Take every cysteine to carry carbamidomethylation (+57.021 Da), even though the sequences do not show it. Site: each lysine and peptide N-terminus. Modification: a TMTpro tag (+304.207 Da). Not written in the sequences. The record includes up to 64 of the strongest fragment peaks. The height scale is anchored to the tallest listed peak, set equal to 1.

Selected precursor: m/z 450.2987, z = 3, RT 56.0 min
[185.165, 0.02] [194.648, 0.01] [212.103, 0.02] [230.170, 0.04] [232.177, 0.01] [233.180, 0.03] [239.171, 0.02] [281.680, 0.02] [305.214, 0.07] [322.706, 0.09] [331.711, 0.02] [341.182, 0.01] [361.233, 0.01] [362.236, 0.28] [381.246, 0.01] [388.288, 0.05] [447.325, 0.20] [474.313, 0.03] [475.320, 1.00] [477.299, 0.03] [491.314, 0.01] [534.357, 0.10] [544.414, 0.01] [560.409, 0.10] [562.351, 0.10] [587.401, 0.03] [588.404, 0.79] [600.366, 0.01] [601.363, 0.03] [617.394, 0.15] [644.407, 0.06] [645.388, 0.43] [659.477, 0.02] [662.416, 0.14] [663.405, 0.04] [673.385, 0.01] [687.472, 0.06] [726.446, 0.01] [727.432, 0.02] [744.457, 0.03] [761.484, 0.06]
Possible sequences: {"GILVQT[-18.0106]K": "90%"}
Mods: dehydration on T6
Theoretical neutral mass: 1347.8735 Da
Matched intensity: 83%
Bond coverage: 5 of 6
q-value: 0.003
Measured neutral mass: 1347.874 Da
Residues whose order the peaks leave open: T6-K7
Peak assignments: 212.103 int(QT[-18.0106]) | 305.214 whole tag | 322.706 y3-H2O++ | 331.711 y3++ | 362.236 b1 | 381.246 y4++ | 447.325 a2 | 475.320 b2 | 534.357 y2 | 560.409 a3 | 588.404 b3 | 644.407 y3-H2O | 645.388 y3-NH3 | 659.477 a4 | 662.416 y3 | 687.472 b4 | 744.457 y4-NH3 | 761.484 y4

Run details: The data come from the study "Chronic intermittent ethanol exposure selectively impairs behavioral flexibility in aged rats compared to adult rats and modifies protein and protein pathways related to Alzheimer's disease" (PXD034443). The sample was obtained from Rattus norvegicus. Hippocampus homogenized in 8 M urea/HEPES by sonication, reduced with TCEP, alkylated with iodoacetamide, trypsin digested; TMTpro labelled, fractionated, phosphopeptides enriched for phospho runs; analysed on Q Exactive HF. Conditions of this sample: material: hippocampus; time: aged (70 weeks old at start); tmt mix: ethanol gavage and water gavage rats; fraction: 5. Proteins were digested with trypsin. Measured on Q Exactive HF.